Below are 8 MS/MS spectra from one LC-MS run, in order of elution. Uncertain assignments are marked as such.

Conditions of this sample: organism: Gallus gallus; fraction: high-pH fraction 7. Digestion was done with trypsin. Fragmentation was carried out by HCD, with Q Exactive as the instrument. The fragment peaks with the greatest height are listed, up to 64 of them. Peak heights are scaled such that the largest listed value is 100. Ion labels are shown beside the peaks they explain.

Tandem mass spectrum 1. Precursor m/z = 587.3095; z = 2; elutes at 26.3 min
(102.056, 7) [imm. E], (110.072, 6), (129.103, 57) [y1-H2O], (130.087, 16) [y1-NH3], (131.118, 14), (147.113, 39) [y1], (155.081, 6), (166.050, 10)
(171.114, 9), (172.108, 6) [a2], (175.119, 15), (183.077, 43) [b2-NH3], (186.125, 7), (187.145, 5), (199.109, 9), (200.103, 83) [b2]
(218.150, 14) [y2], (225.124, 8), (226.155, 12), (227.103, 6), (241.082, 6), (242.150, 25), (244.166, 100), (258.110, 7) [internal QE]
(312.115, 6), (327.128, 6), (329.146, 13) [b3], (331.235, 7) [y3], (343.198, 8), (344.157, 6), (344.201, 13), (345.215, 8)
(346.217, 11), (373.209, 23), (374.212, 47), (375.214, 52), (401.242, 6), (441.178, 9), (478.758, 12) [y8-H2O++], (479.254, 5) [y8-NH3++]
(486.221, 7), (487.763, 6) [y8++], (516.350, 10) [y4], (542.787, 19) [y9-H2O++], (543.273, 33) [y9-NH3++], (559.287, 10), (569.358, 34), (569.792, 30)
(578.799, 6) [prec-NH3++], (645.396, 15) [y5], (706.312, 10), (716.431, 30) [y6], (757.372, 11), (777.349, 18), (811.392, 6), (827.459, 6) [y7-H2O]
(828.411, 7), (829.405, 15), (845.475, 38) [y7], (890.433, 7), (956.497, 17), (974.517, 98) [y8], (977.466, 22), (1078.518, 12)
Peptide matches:
1. AQEEAEK(cam)LAK (more likely than not)

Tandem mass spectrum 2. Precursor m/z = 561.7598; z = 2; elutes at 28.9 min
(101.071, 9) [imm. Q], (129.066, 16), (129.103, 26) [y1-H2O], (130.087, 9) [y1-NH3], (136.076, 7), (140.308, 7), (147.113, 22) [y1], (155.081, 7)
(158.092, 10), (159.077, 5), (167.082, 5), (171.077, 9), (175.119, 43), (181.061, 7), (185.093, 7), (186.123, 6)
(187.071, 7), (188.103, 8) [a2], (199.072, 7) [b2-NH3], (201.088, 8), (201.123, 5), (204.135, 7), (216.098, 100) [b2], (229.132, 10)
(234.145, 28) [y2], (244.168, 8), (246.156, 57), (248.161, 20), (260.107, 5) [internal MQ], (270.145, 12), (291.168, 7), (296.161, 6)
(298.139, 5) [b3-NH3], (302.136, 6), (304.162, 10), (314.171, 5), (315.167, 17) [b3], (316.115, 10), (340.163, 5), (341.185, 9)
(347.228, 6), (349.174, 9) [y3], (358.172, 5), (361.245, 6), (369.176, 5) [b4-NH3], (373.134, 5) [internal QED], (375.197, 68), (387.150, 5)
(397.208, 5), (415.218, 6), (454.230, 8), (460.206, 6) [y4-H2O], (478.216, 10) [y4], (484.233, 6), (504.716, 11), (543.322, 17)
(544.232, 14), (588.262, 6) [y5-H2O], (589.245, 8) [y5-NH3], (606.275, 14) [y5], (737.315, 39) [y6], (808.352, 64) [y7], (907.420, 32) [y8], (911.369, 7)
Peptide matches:
1. TNVAMQEDSK (almost certain)

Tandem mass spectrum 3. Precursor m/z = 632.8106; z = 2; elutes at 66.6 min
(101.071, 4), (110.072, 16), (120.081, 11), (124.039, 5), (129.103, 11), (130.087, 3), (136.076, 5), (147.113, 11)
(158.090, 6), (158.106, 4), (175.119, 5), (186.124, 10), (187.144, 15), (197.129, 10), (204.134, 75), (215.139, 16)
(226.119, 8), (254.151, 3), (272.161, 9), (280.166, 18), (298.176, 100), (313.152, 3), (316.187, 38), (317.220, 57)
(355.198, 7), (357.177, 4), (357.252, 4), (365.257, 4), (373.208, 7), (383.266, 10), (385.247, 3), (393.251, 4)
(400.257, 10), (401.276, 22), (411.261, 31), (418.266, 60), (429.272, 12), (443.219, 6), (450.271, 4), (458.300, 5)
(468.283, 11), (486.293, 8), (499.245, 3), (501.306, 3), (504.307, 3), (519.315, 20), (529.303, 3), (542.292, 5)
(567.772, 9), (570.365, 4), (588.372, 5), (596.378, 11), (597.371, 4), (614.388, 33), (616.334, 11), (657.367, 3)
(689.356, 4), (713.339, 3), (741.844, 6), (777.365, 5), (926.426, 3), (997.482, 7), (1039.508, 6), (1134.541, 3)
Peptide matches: unknown

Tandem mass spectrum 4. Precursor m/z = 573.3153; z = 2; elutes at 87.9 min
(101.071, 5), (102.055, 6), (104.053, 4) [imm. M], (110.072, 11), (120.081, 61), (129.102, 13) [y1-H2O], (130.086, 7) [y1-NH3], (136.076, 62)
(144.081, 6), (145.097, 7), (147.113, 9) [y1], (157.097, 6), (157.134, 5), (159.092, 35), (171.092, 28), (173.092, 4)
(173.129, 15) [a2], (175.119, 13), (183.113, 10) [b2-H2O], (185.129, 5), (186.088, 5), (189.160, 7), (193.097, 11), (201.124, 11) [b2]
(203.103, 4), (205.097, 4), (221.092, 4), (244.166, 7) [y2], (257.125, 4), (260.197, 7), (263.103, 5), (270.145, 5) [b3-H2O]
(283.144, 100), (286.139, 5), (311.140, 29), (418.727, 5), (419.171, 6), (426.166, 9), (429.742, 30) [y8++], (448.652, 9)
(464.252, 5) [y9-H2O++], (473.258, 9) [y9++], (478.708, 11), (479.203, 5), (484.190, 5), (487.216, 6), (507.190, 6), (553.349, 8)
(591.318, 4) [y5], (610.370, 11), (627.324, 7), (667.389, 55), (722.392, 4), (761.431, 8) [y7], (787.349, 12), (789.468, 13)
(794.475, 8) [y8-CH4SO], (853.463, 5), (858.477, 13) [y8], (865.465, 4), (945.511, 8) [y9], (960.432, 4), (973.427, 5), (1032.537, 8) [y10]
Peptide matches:
1. ISSPGLM(ox)ISPK (almost certain)

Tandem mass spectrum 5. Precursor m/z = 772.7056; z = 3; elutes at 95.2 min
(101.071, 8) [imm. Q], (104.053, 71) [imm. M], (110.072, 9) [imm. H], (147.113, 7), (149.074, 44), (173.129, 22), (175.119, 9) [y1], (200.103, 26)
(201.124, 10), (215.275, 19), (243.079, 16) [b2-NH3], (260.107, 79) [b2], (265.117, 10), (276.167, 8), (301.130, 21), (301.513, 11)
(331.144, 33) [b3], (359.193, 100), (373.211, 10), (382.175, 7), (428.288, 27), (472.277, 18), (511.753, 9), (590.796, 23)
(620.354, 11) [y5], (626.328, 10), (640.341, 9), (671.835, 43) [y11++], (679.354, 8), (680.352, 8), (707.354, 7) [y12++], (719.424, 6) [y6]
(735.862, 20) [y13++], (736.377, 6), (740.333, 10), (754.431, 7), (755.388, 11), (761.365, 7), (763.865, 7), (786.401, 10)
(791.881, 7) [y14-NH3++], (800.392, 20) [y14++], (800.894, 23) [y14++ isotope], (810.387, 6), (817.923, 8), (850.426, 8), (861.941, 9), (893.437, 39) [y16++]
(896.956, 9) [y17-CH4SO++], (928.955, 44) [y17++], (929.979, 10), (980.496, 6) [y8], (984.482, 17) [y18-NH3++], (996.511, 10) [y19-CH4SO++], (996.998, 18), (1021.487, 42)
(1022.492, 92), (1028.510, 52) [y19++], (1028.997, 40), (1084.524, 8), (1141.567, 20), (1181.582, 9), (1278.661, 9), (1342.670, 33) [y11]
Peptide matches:
1. MQAQASVEGAPQHNM(ox)VGLFQR picked at isotope +1 (almost certain)

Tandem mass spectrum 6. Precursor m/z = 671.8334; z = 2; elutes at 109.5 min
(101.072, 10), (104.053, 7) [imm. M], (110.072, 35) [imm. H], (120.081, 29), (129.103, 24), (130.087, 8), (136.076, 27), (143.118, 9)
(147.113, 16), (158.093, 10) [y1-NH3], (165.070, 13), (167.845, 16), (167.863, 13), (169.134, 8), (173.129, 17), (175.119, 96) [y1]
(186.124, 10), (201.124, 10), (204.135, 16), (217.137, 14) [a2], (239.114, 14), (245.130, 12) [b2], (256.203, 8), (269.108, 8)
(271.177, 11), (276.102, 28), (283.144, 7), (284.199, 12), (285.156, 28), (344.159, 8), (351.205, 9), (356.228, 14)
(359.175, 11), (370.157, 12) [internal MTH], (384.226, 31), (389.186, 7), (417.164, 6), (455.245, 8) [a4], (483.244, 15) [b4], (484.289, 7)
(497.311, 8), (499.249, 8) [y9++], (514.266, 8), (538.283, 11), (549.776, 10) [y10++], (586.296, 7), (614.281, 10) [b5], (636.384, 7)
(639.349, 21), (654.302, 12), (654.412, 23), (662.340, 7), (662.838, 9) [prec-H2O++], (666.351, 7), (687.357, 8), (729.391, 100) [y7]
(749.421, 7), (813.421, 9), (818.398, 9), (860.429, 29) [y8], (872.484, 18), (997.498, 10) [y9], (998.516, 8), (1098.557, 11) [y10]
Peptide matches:
1. IMTHMPAAISDR (more likely than not)

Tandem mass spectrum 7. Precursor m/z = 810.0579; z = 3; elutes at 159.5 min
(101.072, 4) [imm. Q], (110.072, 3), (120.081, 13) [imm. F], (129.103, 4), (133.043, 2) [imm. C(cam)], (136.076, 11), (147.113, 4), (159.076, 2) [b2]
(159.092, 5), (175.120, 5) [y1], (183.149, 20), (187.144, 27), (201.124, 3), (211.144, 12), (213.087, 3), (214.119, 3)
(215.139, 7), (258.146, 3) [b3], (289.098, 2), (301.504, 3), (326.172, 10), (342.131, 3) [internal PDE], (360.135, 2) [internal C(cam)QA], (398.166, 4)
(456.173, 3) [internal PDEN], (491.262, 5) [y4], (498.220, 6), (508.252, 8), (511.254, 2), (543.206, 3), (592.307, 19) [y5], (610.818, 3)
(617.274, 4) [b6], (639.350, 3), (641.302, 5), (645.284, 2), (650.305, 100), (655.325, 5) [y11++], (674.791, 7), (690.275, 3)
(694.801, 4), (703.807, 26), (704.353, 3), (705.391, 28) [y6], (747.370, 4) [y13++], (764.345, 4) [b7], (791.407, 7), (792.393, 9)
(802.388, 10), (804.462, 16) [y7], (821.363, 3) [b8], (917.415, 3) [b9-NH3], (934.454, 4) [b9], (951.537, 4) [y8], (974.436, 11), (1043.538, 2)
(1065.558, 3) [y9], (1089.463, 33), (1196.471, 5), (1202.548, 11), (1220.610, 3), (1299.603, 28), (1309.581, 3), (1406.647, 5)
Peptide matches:
1. SAVC(cam)QAFGISPDENFVITTTNR picked at isotope +1 (almost certain)

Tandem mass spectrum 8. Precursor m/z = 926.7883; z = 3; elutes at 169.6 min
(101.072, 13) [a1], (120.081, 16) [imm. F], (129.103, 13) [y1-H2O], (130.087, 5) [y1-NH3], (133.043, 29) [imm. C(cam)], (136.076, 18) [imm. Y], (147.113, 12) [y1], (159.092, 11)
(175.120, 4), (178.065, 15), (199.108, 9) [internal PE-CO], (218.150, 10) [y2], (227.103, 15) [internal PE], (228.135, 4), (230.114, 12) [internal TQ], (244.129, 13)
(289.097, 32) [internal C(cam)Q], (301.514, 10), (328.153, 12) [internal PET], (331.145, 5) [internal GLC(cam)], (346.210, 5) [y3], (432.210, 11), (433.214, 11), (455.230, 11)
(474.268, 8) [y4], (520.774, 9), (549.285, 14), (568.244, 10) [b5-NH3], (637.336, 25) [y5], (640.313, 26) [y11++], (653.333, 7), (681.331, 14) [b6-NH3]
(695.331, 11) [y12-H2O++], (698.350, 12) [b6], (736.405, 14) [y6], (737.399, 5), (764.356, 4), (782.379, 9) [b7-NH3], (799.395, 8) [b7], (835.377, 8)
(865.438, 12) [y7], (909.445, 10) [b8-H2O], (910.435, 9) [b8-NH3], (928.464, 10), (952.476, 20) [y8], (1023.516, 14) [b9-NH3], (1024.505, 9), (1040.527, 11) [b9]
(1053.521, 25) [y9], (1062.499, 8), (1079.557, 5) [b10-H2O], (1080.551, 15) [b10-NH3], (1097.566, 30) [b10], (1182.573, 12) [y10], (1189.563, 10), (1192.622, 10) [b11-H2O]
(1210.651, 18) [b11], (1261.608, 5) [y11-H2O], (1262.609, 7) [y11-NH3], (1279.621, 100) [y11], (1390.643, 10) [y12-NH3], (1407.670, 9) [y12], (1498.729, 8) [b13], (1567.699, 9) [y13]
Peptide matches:
1. QPFPDITQLGLC(cam)QPETSEVYQQAK picked at isotope +1 (almost certain)